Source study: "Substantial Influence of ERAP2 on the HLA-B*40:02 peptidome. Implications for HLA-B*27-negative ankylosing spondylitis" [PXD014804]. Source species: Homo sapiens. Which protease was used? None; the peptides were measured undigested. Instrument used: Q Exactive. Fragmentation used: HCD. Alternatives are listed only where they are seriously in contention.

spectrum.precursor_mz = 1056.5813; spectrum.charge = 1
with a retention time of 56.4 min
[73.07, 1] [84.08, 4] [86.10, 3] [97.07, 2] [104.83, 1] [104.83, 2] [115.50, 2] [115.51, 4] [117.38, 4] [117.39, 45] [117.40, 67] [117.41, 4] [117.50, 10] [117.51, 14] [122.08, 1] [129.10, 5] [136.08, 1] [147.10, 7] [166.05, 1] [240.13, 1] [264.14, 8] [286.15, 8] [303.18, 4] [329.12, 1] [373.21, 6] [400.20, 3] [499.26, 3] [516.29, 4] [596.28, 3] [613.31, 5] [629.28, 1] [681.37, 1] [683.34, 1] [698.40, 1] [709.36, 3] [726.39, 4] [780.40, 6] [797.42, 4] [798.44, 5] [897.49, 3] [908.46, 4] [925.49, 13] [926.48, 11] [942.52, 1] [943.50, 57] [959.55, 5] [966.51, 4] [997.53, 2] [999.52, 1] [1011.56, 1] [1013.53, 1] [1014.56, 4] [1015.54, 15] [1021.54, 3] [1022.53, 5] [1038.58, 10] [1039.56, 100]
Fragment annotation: 286.15 b2, 400.20 b3, 499.26 b4, 613.31 b5, 726.39 b6, 797.42 b7, 925.49 b8, 596.28 b5-NH3, 709.36 b6-NH3, 780.40 b7-NH3, 908.46 b8-NH3, 897.49 a8, 1038.58 precursor-H2O, 1039.56 precursor-NH3, 86.10 imm. L/I
Assignment: RENVNLAQI 0.99
Mods: none | Theoretical neutral mass: 1055.5724 Da | Mass error: +1.6 ppm | Intensity explained: 35% | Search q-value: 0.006 | Protein's organism: Homo sapiens | Order not shown by the fragments: R1-E2